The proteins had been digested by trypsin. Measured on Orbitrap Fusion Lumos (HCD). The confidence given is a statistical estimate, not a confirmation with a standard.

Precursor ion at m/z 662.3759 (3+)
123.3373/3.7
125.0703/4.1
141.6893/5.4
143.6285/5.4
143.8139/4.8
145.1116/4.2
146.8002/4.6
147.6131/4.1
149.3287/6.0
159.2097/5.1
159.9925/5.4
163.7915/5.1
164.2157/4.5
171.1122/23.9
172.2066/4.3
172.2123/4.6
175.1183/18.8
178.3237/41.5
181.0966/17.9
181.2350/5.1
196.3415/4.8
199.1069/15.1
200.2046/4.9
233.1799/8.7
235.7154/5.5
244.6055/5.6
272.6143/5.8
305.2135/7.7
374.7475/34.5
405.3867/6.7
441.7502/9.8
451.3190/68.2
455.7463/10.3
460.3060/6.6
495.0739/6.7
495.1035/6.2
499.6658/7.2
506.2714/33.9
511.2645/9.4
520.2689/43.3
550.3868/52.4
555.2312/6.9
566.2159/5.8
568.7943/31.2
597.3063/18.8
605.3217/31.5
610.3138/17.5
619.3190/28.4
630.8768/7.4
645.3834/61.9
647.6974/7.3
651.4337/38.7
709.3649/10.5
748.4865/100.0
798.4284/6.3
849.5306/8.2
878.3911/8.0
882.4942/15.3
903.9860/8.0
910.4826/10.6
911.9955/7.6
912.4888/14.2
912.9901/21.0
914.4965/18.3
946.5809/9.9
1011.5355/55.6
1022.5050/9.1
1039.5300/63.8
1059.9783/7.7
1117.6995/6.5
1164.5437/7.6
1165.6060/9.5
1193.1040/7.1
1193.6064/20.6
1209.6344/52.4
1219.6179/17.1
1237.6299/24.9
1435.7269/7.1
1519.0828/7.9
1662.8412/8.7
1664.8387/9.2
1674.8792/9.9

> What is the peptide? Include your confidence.
[TMTpro]-RSSTSSEPTPTVK[TMTpro] (confidence 99%)

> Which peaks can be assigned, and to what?
internal-PT-CO (171.1122), internal-PT-H2O (181.0966), internal-PT (199.1069), tag ion (305.2135), y4²⁺ (374.7475), y1 (451.3190), b6²⁺ (455.7463), b7-H2O²⁺ (511.2645), b7²⁺ (520.2689), y2 (550.3868), b8²⁺ (568.7943), b9-H2O²⁺ (610.3138), b9²⁺ (619.3190), y3 (651.4337), b11-H2O²⁺ (709.3649), y4 (748.4865), y5 (849.5306), a6 (882.4942), b6 (910.4826), y6 (946.5809), a7 (1011.5355), b7-NH3 (1022.5050), b7 (1039.5300), a9 (1209.6344), b9-H2O (1219.6179), b9 (1237.6299), b11 (1435.7269)

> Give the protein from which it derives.
Cytospin-A (SPECC1L, Q69YQ0), residues 830 to 842.

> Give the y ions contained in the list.
y1, y2, y3, y4, y5 and y6.